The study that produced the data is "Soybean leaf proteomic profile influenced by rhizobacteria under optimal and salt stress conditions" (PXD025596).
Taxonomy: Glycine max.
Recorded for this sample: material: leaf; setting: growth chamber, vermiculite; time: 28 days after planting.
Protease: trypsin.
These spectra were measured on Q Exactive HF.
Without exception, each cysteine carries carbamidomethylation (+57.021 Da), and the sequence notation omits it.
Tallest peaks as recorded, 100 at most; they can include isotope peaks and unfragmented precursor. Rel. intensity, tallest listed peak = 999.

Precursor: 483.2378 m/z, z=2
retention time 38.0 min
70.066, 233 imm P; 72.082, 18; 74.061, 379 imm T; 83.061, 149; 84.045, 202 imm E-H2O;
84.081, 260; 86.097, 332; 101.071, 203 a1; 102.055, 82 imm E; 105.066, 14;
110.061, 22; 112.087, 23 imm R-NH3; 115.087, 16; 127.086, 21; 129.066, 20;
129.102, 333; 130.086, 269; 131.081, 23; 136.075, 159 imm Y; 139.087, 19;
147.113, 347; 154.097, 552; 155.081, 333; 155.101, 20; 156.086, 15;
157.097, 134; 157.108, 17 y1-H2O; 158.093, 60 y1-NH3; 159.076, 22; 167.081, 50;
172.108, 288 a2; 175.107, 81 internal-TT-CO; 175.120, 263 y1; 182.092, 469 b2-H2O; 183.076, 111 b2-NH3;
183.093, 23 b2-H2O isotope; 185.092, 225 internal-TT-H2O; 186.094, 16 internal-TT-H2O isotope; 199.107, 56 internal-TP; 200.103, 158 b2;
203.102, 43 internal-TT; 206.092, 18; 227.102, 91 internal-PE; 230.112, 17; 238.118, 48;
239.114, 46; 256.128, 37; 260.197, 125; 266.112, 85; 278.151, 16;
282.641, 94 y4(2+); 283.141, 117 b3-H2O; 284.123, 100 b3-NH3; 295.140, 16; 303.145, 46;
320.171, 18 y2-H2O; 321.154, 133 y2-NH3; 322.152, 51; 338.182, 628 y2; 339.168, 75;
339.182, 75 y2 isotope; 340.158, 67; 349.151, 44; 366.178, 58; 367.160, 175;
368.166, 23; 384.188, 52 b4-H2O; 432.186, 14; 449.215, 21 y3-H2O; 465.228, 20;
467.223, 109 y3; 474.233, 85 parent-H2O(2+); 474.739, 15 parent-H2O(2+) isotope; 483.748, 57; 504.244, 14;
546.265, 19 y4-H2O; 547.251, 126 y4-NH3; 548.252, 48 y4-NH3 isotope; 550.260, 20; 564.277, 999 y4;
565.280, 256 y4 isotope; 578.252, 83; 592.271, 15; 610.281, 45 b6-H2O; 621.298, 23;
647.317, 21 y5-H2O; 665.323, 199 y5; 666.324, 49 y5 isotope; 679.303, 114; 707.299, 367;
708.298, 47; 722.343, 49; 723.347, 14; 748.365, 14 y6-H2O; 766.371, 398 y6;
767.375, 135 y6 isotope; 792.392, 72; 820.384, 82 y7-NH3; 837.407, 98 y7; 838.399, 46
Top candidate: QATTPEYR
Conf.: 0.99
Other candidates: none found
Precursor mass error: -0.4 ppm
Backbone bonds with an ion: 7 of 7
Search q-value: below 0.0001
Neutral mass: 964.461 Da